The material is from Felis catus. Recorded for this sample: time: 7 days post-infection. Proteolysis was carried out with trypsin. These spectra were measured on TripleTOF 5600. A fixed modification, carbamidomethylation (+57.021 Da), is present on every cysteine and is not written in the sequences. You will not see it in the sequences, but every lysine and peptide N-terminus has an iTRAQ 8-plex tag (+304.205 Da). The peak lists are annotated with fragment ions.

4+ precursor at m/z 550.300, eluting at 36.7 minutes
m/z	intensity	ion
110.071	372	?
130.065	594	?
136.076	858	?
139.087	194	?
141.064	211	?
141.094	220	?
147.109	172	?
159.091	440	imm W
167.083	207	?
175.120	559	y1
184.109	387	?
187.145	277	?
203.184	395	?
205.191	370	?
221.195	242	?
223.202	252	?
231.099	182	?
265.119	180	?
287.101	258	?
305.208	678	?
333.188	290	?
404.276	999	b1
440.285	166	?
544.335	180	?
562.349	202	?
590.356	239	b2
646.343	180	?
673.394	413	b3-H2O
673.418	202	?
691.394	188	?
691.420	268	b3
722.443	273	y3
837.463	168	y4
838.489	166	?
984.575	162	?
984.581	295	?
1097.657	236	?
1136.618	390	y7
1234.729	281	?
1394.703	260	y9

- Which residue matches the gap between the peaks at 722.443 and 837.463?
  A residue mass of 115.027, that of aspartate (D), matches the observed gap of 115.020.

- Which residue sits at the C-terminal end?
  Residue: arginine (R).

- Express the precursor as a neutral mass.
  2197.171 Da. Working: subtract the proton mass 1.00728 from the m/z, then multiply by 4.

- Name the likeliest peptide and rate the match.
  VWTIEEGELDKDR
Certainty: secure